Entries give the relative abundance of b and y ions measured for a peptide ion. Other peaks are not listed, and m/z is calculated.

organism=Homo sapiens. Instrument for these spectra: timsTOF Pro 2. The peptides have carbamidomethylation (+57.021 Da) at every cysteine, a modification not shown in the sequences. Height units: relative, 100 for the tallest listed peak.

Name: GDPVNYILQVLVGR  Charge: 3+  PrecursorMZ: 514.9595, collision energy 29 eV
331.209; I=100 y3
444.293; I=79 y4
543.361; I=76 y5
637.385; I=54 y11 2+
646.283; I=60 b6
671.420; I=72 y6
685.911; I=77 y12 2+
759.367; I=55 b7
784.504; I=47 y7
897.588; I=36 y8
1000.510; I=47 b9
1174.694; I=25 y10

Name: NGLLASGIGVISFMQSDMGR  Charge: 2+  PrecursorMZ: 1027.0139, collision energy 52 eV
285.156; I=67 b3
363.181; I=71 y3
398.240; I=43 b4
469.277; I=100 b5
556.309; I=45 b6
565.240; I=52 y5
613.330; I=37 b7
693.298; I=41 y6
726.414; I=48 b8
783.436; I=34 b9
824.339; I=43 y7
882.504; I=22 b10
971.407; I=43 y8
995.588; I=38 b11
1058.439; I=37 y9
1082.620; I=43 b12
1171.523; I=74 y10
1229.689; I=46 b13
1270.592; I=31 y11
1327.613; I=45 y12
1440.697; I=56 y13
1497.719; I=50 y14
1584.751; I=38 y15
1655.788; I=22 y16

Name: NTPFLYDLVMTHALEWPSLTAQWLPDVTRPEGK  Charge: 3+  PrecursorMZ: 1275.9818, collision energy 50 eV
430.230; I=56 y4
460.219; I=54 b4
573.303; I=47 b5
687.378; I=39 y6
736.366; I=35 b6
998.527; I=55 y9
1014.998; I=92 b17 2+
1111.611; I=47 y10
1194.586; I=100 b10
1316.680; I=87 y23 2+
1382.200; I=44 y24 2+
1414.709; I=58 b24 2+

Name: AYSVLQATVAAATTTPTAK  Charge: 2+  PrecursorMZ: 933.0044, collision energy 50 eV
322.140; I=93 b3
416.250; I=63 y4
421.208; I=65 b4
517.298; I=46 y5
534.292; I=69 b5
618.346; I=90 y6
662.351; I=58 b6
719.393; I=73 y7
733.388; I=34 b7
790.431; I=73 y8
834.436; I=44 b8
861.468; I=74 y9
932.505; I=77 y10
933.504; I=100 b9
1031.573; I=62 y11
1075.578; I=27 b11
1132.621; I=51 y12
1203.658; I=73 y13
1331.717; I=78 y14
1444.801; I=57 y15

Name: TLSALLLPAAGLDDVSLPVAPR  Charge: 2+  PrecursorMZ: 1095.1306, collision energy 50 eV
272.172; I=33 y2
343.209; I=26 y3
373.208; I=34 b4
442.277; I=21 y4
486.292; I=52 b5
539.330; I=46 y5
599.376; I=42 b6
652.414; I=57 y6
712.460; I=100 b7
739.446; I=36 y7
809.513; I=27 b8
838.515; I=29 y8
880.550; I=24 b9
951.587; I=8 b10
953.541; I=26 y9
1008.609; I=22 b11
1181.652; I=21 y11
1238.674; I=12 y12
1380.748; I=23 y14
1477.801; I=26 y15
1590.885; I=15 y16

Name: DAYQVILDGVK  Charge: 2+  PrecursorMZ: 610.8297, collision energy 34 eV
303.203; I=48 y3
350.135; I=61 b3
418.230; I=49 y4
478.193; I=23 b4
531.314; I=58 y5
577.262; I=52 b5
644.398; I=71 y6
690.346; I=45 b6
743.466; I=100 y7
871.525; I=85 y8
1034.588; I=50 y9

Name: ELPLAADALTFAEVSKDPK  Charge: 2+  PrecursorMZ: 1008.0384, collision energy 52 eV
243.134; I=100 b2
244.166; I=77 y2
340.187; I=60 b3
359.193; I=65 y3
453.271; I=67 b4
487.287; I=46 y4
524.308; I=60 b5
574.320; I=52 y5
595.345; I=39 b6
673.388; I=39 y6
781.409; I=34 b8
802.430; I=40 y7
873.468; I=21 y8
894.493; I=40 b9
995.541; I=44 b10
1020.536; I=32 y9
1121.584; I=35 y10
1213.646; I=33 b12
1234.668; I=25 y11
1305.705; I=32 y12
1420.732; I=31 y13
1491.769; I=25 y14
1562.806; I=48 y15

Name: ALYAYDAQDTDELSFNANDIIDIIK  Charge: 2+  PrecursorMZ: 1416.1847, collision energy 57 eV
260.197; I=14 y2
348.192; I=100 b3
373.281; I=81 y3
419.229; I=79 b4
488.308; I=34 y4
582.292; I=59 b5
601.392; I=36 y5
697.319; I=62 b6
714.476; I=77 y6
768.356; I=64 b7
829.503; I=51 y7
896.415; I=55 b8
943.546; I=91 y8
1011.442; I=58 b9
1014.583; I=39 y9
1112.490; I=51 b10
1128.626; I=59 y10
1227.516; I=45 b11
1275.694; I=42 y11
1356.559; I=38 b12
1362.726; I=36 y12
1469.643; I=46 b13
1556.675; I=36 b14

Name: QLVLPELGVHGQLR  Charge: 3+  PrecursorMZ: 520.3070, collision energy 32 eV
440.262; I=61 y8 2+
473.283; I=49 y4
504.783; I=100 y9 2+
553.309; I=49 y10 2+
609.851; I=75 y11 2+
610.342; I=48 y5
709.410; I=44 y6
766.432; I=61 y7
879.516; I=46 y8
1008.559; I=49 y9
1105.611; I=14 y10
1218.695; I=26 y11

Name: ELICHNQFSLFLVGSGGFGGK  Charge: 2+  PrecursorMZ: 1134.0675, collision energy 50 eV
516.249; I=45 b4
522.267; I=100 y6
666.321; I=54 y8
765.389; I=68 y9
878.473; I=67 y10
895.409; I=55 b7
1025.542; I=44 y11
1138.625; I=8 y12
1225.658; I=18 y13
1242.594; I=36 b10
1389.662; I=42 b11

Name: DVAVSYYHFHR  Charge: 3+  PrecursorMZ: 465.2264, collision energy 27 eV
312.178; I=18 y2
380.188; I=37 y5 2+
459.246; I=27 y3
461.720; I=100 y6 2+
505.236; I=70 y7 2+
554.770; I=37 y8 2+
590.288; I=43 y9 2+
596.305; I=73 y4
759.369; I=62 y5
922.432; I=27 y6
1009.464; I=43 y7